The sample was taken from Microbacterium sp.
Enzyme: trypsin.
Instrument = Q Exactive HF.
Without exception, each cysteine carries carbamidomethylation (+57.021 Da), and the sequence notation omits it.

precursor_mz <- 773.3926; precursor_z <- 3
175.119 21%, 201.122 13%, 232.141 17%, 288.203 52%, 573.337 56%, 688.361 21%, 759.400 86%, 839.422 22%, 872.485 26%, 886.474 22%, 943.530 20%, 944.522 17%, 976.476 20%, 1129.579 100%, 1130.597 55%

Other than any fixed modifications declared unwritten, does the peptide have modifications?
Negative.

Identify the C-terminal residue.
Arginine, written R.

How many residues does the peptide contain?
Peptide length = 21 residues.

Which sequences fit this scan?
GQDWRPVHNVGEALADVLEGR
Reliability: 0.99

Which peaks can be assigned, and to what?
1129.579 → y(11)
759.400 → y(7)
573.337 → y(5)
872.485 → y(8)
839.422 → b(7)
175.119 → y(1)
688.361 → y(6)
943.530 → y(9)
976.476 → b(8)
232.141 → y(2)

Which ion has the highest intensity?
m/z 1129.579 is identified as y(11), representing the last 11 residues (GEALADVLEGR), charge 1+.